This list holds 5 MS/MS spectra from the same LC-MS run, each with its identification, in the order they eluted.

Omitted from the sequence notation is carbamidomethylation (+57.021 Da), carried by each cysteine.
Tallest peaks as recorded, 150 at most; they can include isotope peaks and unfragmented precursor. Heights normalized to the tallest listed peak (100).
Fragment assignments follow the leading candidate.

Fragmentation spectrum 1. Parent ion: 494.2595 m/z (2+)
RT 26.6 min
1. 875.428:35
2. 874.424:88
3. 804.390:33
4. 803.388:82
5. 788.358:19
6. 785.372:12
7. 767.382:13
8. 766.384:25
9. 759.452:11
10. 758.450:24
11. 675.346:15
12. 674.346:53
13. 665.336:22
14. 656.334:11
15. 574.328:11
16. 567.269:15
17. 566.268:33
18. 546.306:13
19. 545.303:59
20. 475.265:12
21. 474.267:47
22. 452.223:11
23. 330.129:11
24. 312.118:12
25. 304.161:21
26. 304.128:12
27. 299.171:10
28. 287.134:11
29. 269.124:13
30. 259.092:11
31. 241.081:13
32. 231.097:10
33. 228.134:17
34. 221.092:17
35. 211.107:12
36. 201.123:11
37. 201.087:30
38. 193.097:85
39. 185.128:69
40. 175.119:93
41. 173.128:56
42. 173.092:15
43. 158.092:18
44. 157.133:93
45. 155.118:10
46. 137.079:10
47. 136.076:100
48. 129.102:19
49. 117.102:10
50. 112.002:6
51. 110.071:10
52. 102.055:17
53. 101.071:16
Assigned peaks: [(175.12, "y1 +R"), (304.16, "y2 +E"), (474.27, "y4 +GI"), (545.30, "y5 +A"), (674.35, "y6 +E"), (803.39, "y7 +E"), (874.42, "y8 +A"), (185.13, "b2 +IA"), (158.09, "y1-NH3"), (287.13, "y2-NH3"), (656.33, "y6-H2O"), (785.37, "y7-H2O"), (157.13, "a2"), (173.09, "internal AE-CO"), (201.09, "internal AE"), (231.10, "internal EE-CO"), (241.08, "internal EE-H2O"), (259.09, "internal EE"), (312.12, "internal AEE-H2O"), (330.13, "internal AEE"), (102.06, "imm. E"), (546.31, "y5 M+1"), (675.35, "y6 M+1"), (804.39, "y7 M+1"), (875.43, "y8 M+1")]
First choice: IAEEAGIER (prob. 99%)
Formula: C41H70N12O16
Precursor mass error: +1.2 ppm
From protein: Ferrochelatase (hemH, Q31S00)
Organism: Synechococcus elongatus

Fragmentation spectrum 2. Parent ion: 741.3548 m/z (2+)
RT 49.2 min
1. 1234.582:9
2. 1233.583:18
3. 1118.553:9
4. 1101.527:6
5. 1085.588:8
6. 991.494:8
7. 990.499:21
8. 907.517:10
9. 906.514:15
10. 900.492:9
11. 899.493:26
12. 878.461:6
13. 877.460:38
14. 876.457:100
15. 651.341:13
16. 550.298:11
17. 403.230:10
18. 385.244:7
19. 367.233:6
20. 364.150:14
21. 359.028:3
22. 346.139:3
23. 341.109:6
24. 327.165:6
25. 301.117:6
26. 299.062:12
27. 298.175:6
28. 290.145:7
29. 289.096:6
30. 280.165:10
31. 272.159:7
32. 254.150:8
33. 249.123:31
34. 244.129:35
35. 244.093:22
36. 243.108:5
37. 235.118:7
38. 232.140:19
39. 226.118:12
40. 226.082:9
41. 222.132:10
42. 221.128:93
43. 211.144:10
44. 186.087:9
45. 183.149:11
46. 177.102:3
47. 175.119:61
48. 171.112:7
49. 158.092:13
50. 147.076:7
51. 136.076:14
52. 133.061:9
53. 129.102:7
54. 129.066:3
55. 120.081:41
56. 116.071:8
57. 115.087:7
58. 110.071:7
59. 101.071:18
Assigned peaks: [(175.12, "y1 +R"), (290.15, "y2 +D"), (403.23, "y3 +L"), (550.30, "y4 +F"), (651.34, "y5 +T"), (876.46, "y7 +PQ"), (990.50, "y8 +N"), (1118.55, "y9 +Q"), (1233.58, "y10 +D"), (249.12, "b2 +TF"), (364.15, "b3 +D"), (158.09, "y1-NH3"), (1101.53, "y9-NH3"), (346.14, "b3-H2O"), (221.13, "a2"), (226.12, "internal PQ"), (243.11, "internal QN"), (244.09, "internal DQ"), (327.17, "internal PQT"), (101.07, "imm. Q"), (120.08, "imm. F"), (222.13, "a2 M+1"), (877.46, "y7 M+1"), (878.46, "y7 M+2"), (991.49, "y8 M+1"), (1234.58, "y10 M+1")]
First choice: TFDQNPQTFLDR (prob. 99%)
Formula: C65H96N18O22
Precursor mass error: +0.3 ppm
From protein: Mg-protoporphyrin IX chelatase (Synpcc7942_0583, Q31QQ4)
Organism: Synechococcus elongatus

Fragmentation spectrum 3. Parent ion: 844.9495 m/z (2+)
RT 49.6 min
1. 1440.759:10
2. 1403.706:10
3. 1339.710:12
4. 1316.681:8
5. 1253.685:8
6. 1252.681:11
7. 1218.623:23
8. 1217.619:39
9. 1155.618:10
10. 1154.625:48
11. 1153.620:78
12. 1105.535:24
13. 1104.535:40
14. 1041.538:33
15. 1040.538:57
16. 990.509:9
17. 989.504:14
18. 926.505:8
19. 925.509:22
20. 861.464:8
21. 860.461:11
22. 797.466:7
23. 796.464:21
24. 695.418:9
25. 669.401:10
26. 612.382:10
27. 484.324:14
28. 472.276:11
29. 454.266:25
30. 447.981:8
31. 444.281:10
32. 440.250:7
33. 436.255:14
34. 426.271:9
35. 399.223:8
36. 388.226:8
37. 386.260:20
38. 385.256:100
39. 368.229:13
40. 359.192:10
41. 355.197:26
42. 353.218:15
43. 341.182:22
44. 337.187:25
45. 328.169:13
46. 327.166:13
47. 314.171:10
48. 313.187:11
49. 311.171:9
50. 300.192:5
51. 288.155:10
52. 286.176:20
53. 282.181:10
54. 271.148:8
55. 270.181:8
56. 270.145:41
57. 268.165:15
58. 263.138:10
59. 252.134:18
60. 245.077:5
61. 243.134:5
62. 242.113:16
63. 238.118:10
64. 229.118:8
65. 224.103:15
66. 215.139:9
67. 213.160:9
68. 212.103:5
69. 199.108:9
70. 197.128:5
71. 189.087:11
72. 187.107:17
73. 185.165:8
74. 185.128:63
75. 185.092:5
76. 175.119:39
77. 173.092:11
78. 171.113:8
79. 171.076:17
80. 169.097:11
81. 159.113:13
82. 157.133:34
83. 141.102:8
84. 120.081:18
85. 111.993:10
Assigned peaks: [(175.12, "y1 +R"), (385.26, "y3 +PL"), (484.32, "y4 +V"), (612.38, "y5 +Q"), (860.46, "y7 +TM[Oxidation]"), (989.50, "y8 +E"), (1104.54, "y9 +D"), (1217.62, "y10 +I"), (1316.68, "y11 +V"), (185.13, "b2 +IA"), (286.18, "b3 +T"), (472.28, "b5 +SV"), (368.23, "y3-NH3"), (695.42, "y6-CH4SO"), (796.46, "y7-CH4SO"), (925.51, "y8-CH4SO"), (1040.54, "y9-CH4SO"), (1153.62, "y10-CH4SO"), (1252.68, "y11-CH4SO"), (1440.76, "y13-CH4SO"), (268.17, "b3-H2O"), (355.20, "b4-H2O"), (454.27, "b5-H2O"), (157.13, "a2"), (444.28, "a5"), (270.15, "internal TSV-H2O"), (282.18, "internal SVI-H2O"), (288.16, "internal TSV"), (300.19, "internal SVI"), (359.19, "internal ATSV"), (271.15, "internal TSV-H2O M+1"), (386.26, "y3 M+1"), (797.47, "y7-CH4SO M+1"), (861.46, "y7 M+1"), (926.51, "y8-CH4SO M+1"), (990.51, "y8 M+1"), (1041.54, "y9-CH4SO M+1"), (1105.54, "y9 M+1"), (1154.63, "y10-CH4SO M+1"), (1218.62, "y10 M+1"), (1253.69, "y11-CH4SO M+1")]
First choice: IATSVIDETM[Oxidation]QVPLR (prob. 99%)
Formula: C72H125N19O25S
Precursor mass error: +1.8 ppm

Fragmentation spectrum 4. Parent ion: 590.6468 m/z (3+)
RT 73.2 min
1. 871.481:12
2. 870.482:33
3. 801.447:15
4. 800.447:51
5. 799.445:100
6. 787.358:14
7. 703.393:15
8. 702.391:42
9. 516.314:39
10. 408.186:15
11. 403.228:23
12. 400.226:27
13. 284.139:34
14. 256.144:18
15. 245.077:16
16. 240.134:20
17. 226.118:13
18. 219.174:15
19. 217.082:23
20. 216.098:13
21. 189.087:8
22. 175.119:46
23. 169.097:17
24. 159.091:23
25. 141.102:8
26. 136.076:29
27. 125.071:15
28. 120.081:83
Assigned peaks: [(175.12, "y1 +R"), (403.23, "y3 +VE"), (516.31, "y4 +L"), (702.39, "y5 +W"), (799.45, "y6 +P"), (400.23, "y6++"), (870.48, "y7 +A"), (787.36, "b8"), (141.10, "internal PA-CO"), (169.10, "internal PA"), (226.12, "internal GPA"), (240.13, "internal PAA"), (256.14, "internal PW-CO"), (284.14, "internal PW"), (120.08, "imm. F"), (159.09, "imm. W"), (703.39, "y5 M+1"), (800.45, "y6 M+1"), (801.45, "y6 M+2"), (871.48, "y7 M+1")]
First choice: VDFEGPAAIAPWLVER (prob. 90%)
Formula: C83H124N20O23
Precursor mass error: +2.1 ppm

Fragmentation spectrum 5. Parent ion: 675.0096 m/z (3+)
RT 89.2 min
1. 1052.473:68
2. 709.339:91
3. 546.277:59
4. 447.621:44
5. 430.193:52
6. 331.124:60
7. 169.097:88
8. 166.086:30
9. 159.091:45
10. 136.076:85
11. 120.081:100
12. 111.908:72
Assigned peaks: [(546.28, "y4"), (709.34, "y5 +Y"), (1052.47, "y8 +DDL"), (331.12, "b3 +SEN"), (430.19, "b4 +V"), (136.08, "imm. Y"), (159.09, "imm. W")]
First choice: SENVILTTLDDLYNWAR (prob. 90%)
Formula: C90H139N23O30
Precursor mass error: +0.6 ppm
From protein: NAD(P)H-quinone oxidoreductase subunit K (ndhK, Q31P08)
Organism: Synechococcus elongatus

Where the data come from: Organism(s): Synechococcus elongatus PCC 7942 = FACHB-805. The sample: strain: PCC 7942; material: isolated thylakoid membranes; genotype: wild type; medium: BG11; treatment: growth light (40 µmol photons m-2 s-1); time: 14 days. Digestion was done with trypsin. What were the spectra measured on? Q Exactive.